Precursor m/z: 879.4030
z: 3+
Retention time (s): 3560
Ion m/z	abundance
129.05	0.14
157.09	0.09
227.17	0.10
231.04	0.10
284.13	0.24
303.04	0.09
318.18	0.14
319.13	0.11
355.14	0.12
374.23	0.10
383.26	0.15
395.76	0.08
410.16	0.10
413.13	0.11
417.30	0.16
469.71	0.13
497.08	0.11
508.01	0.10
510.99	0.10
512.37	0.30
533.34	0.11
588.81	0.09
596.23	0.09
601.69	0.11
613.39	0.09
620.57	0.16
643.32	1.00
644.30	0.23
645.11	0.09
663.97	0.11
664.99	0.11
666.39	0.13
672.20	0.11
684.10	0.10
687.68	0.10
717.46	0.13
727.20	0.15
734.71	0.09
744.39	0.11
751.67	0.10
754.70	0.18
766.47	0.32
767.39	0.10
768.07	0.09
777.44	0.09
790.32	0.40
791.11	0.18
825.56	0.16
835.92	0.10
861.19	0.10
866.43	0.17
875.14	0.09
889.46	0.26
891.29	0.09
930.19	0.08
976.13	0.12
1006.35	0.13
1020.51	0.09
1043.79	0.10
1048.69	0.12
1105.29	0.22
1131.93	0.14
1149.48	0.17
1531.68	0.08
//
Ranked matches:
#1 TTDVTGNC[Carbamidomethyl]E[Methyl]LPEGVEMVM[Oxidation]PGDNIK - very low
Precursor neutral mass: 2635.187 Da
Annotation: {"y1-18": 129.05, "b3": 318.18, "y3": 374.23, "y7^2+": 395.76, "b4": 417.30, "y6": 643.32, "y6 isotope": 644.30, "b12^2+": 666.39, "b14^2+": 744.39, "y14^2+": 766.47, "y7": 790.32, "y8": 889.46, "y9": 1020.51, "b21^2+": 1131.93, "y10": 1149.48, "y14": 1531.68}

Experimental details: Cleaved with trypsin. The measurements used Orbitrap Fusion as the mass spectrometer and HCD for fragmentation. Fragment tolerance: 0.5 m/z.